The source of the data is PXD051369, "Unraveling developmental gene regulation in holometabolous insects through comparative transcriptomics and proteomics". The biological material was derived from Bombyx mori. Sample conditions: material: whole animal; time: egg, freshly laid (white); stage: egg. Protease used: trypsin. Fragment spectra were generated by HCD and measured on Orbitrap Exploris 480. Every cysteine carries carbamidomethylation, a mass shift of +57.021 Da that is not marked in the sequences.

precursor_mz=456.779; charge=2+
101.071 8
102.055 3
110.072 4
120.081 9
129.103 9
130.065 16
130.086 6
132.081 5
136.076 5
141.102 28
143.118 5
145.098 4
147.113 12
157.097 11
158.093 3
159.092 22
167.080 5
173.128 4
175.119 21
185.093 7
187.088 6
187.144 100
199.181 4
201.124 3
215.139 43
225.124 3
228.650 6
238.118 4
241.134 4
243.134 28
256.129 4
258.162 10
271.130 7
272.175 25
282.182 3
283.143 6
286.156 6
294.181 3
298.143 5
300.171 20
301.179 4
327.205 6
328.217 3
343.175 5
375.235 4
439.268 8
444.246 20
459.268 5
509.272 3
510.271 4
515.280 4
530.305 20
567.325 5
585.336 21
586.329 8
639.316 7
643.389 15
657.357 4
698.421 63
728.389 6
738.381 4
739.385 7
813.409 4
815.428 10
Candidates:
  TLLEPLAR (very high, 98%)
Modifications: none
Elemental formula: C41H73N11O12
Monoisotopic mass: 911.5440 Da
Matched intensity: 39%
Labelled peaks:
* 102.055 = immonium E
* 158.093 = y(1)-NH3
* 175.119 = y(1)
* 187.144 = a(2)
* 215.139 = b(2)
* 228.650 = y(4)(2+)
* 282.182 = internal PLA
* 439.268 = y(4)-NH3
* 567.325 = y(5)-H2O
* 585.336 = y(5)
* 698.421 = y(6)